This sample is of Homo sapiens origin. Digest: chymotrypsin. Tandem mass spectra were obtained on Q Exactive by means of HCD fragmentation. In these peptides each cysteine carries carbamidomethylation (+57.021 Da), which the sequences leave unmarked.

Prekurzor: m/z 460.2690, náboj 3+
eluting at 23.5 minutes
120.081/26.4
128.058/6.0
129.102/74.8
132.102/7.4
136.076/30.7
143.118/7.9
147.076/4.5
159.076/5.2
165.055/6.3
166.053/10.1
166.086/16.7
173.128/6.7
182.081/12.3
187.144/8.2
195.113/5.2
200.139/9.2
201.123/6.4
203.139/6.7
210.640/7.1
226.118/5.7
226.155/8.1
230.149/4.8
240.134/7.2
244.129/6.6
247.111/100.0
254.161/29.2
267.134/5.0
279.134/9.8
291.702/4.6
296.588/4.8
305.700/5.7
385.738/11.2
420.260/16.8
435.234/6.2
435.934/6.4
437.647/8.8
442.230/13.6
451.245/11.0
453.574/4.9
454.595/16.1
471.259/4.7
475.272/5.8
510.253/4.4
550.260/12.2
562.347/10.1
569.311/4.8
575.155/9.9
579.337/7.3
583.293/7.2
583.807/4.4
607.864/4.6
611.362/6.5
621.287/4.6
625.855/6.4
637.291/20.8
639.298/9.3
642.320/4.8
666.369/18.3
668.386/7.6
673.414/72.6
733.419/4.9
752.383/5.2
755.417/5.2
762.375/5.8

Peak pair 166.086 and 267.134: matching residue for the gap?
The distance between the peaks is 101.048, which fits the residue mass of threonine (T), 101.048.

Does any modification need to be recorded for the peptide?
No, none to report.

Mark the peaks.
{"120.081": "F immonium", "129.102": "b2++", "166.086": "y1", "267.134": "y2", "305.700": "b5-NH3++", "454.595": "prec-NH3+++", "510.253": "y4", "621.287": "y5-H2O", "625.855": "y10++", "639.298": "y5", "752.383": "y6"}

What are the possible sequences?
KKEKIIEDKTF
Certainty: very high
Next best: none

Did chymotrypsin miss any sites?
None were missed.